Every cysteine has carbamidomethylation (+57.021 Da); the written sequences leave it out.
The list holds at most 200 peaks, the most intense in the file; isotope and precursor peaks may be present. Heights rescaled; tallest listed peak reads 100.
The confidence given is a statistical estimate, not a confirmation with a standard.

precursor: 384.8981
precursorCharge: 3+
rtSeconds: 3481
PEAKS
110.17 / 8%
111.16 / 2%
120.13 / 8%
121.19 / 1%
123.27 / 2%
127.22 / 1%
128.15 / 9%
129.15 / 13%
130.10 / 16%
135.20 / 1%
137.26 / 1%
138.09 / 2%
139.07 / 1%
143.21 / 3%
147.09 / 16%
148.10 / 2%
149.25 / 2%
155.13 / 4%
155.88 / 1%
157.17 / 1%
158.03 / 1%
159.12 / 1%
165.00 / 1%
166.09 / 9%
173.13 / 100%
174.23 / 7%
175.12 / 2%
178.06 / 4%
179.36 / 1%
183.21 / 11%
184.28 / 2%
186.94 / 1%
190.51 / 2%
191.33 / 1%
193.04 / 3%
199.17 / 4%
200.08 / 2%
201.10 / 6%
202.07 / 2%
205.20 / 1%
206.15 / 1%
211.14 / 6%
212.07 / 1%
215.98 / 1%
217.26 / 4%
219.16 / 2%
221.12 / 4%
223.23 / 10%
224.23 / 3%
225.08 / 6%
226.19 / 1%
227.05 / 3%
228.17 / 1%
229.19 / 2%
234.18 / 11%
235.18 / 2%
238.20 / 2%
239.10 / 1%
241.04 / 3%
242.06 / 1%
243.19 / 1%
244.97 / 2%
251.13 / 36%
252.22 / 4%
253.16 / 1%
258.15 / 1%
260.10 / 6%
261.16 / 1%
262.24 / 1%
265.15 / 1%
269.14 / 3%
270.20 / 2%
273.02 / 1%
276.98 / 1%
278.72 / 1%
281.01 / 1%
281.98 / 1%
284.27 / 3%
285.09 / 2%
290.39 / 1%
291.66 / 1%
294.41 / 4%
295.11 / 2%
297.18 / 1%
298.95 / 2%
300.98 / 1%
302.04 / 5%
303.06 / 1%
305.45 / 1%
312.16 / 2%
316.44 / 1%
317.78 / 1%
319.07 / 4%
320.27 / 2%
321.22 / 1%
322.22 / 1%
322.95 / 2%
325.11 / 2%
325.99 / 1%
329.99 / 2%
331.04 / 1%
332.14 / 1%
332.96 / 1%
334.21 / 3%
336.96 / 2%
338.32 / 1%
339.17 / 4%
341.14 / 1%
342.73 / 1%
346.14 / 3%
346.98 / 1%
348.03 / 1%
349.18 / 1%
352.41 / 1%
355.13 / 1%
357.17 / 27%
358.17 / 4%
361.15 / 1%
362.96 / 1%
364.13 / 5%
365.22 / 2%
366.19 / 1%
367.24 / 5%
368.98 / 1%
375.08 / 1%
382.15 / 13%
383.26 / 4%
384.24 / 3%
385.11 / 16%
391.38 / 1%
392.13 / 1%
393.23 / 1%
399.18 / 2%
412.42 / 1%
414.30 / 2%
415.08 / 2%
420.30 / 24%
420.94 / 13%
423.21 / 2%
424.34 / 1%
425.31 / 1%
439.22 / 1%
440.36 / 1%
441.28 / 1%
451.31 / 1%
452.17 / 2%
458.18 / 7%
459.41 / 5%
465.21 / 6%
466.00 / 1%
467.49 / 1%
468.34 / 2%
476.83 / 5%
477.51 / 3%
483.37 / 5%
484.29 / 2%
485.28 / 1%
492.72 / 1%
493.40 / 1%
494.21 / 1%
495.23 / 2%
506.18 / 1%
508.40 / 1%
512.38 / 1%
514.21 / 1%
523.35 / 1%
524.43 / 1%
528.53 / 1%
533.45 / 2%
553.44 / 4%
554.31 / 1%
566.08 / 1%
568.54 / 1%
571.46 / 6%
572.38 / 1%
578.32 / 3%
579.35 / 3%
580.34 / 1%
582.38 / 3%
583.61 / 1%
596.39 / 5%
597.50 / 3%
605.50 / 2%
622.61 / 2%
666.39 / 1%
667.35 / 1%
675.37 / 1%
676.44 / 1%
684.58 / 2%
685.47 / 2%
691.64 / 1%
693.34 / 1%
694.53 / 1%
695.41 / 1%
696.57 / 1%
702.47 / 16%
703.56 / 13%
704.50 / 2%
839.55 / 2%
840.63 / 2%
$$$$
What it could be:
* SILHMLTPLK (99%)
Elemental formula: C53H93N13O13S | Calculated mass: 1151.6737 Da | Precursor mass error: -1.0 ppm | Bonds covered: 7 of 9 | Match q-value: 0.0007 | Precursor neutral mass: 1151.672 Da
Peak annotations:
- y(1)-H2O, 129.15
- y(1)-NH3, 130.10
- y(1), 147.09
- a(2), 173.13
- b(2), 201.10
- y(2), 260.10
- y(3), 357.17
- y(3) M+1, 358.17
- y(7)++, 420.30
- y(4), 458.18
- y(8)++, 476.83
- y(6), 702.47

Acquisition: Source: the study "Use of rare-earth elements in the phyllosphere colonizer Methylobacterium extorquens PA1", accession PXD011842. The sample was prepared from Methylorubrum extorquens PA1. Digestion protease: trypsin. Which instrument and fragmentation? Orbitrap Fusion and HCD. Fragment m/z values are accurate only to about 0.5.